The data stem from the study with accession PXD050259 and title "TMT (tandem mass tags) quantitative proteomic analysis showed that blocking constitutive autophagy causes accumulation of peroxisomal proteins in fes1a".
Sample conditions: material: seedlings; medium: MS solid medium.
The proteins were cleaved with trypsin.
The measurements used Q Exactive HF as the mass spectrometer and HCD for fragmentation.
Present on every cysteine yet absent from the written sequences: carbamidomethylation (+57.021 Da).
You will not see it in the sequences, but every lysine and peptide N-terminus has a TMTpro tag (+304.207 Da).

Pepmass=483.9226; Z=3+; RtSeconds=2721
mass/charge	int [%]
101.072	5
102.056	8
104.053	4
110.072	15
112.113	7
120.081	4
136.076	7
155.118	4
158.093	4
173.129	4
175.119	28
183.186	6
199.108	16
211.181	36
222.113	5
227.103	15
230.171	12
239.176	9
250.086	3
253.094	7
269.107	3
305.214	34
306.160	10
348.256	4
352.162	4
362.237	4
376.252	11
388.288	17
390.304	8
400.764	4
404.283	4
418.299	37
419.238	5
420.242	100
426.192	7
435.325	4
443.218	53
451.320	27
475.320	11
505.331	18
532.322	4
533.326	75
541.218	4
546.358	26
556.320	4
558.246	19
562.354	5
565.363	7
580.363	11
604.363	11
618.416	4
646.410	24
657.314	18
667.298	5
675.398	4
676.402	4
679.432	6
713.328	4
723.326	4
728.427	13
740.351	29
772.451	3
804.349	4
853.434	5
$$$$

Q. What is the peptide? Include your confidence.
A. DIIM[+15.9949]VDHMR
Estimated confidence: secure, 99%

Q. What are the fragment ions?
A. {"M immonium": 104.05, "H immonium": 110.07, "y1-NH3": 158.09, "y1": 175.12, "y3^2": 222.11, "int DH": 253.09, "int HM": 269.11, "tag ion": 305.21, "y2": 306.16, "int VDH": 352.16, "b1": 420.24, "y3-NH3": 426.19, "y3": 443.22, "a2": 505.33, "b2": 533.33, "y4-NH3": 541.22, "y4": 558.25, "a3": 618.42, "b3": 646.41, "y5": 657.31, "y6-CH4SO": 740.35, "y6": 804.35, "y7-CH4SO": 853.43}